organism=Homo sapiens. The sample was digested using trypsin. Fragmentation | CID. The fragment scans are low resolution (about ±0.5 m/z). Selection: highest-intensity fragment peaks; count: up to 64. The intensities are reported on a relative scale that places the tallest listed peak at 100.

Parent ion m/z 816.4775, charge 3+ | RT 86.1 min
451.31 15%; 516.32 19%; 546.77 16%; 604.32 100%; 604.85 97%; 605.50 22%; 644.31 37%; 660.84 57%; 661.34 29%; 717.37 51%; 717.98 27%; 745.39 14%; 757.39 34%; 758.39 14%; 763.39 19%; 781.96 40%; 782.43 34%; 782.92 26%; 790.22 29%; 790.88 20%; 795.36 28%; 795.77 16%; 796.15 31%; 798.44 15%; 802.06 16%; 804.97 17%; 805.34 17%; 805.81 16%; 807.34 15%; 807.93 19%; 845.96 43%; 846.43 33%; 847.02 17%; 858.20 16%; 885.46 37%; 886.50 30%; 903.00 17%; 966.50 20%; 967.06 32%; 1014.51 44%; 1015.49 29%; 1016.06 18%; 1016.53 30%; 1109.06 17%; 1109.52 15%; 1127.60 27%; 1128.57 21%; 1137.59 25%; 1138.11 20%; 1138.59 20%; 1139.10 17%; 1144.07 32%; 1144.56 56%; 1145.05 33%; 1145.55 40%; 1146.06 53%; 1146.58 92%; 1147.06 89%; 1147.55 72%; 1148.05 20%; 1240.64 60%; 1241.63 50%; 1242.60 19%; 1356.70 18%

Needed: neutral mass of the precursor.
It comes to 2446.411 Da, via (m/z − 1.00728) × 3.

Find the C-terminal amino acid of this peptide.
It is arginine (R).

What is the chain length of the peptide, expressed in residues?
16 amino acid residues.

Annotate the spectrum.
516.32 is y_5 | 644.31 is y_6 +Q | 757.39 is y_7 +L | 885.46 is y_8 +Q | 1014.51 is y_9 +E | 1127.60 is y_10 +L | 1240.64 is y_11 +L | 546.77 is b_4^2+ | 604.32 is b_5^2+ +D | 660.84 is b_6^2+ +L | 717.37 is b_7^2+ +L | 781.96 is b_8^2+ +E | 845.96 is b_9^2+ +Q | 903.00 is b_10^2+ +L | 967.06 is b_11^2+ +Q | 1016.53 is b_12^2+ +V | 1137.59 is b_15^2+ +ANG | 758.39 is y_7 isotope | 1015.49 is y_9 isotope | 1128.57 is y_10 isotope | 1241.63 is y_11 isotope

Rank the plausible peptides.
[+304.2071]-K[+304.2071]QNLDLLEQLQVANGR
Confidence in the match: near certain
Other contenders: none close

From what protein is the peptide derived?
TBC1 domain family member 1 (TBC1D1, Q86TI0), residues 1092 to 1107.

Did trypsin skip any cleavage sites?
1 left uncut: after K1.

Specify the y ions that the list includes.
y5, y6, y7, y8, y9, y10 and y11.